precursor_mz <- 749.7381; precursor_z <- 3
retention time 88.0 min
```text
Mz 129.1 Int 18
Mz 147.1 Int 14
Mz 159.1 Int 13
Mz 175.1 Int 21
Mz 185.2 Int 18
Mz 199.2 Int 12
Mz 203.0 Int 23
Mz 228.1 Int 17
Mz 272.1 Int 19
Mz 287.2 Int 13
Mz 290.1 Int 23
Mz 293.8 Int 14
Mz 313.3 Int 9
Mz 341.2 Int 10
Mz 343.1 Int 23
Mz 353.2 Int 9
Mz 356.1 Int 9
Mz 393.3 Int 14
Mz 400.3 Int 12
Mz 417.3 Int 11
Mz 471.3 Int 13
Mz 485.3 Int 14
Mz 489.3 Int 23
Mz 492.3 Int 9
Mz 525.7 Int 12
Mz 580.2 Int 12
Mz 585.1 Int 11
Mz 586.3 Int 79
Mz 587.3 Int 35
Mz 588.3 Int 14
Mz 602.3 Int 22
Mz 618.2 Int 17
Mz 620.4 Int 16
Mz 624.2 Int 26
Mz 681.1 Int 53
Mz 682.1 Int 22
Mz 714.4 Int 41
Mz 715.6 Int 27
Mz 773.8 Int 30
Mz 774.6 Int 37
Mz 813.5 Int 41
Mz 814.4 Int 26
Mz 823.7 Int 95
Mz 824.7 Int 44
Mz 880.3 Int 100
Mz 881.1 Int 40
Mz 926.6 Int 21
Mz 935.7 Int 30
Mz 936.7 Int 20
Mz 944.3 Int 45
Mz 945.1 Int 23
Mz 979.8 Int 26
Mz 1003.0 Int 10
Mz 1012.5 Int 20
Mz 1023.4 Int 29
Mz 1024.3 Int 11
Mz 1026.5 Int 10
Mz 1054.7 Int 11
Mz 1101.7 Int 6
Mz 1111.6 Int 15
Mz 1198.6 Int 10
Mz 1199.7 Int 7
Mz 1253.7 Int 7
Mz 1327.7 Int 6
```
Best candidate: SDSAQIVADIRKDIDQVFVK
Conf.: confident
Close rivals: n/a
Modified residues: none
Precursor mass error: +0.8 ppm
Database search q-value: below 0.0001
From protein: DNA-binding protein SMUBP-2 (IGHMBP2, P38935)
Species: Homo sapiens
Peak annotations: 129.1 is y_1-H2O | 147.1 is y_1 | 175.1 is a_2 | 203.0 is b_2 | 228.1 is y_2-H2O | 272.1 is b_3-H2O | 290.1 is b_3 | 343.1 is b_4-H2O | 393.3 is y_3 | 489.3 is b_5 | 492.3 is y_4 | 586.3 is b_16^3 | 602.3 is b_6 | 620.4 is y_5 | 681.1 is y_11^2 | 773.8 is y_13^2 | 823.7 is y_14^2 | 880.3 is y_15^2 | 944.3 is y_16^2 | 979.8 is y_17^2 | 1023.4 is y_18^2

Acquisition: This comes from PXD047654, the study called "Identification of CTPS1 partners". Sample species: Homo sapiens. Digestion protease: trypsin. Tandem mass spectra were obtained on Orbitrap Fusion by means of HCD fragmentation. Fragments were measured at unit resolution, so match them within 0.5 m/z.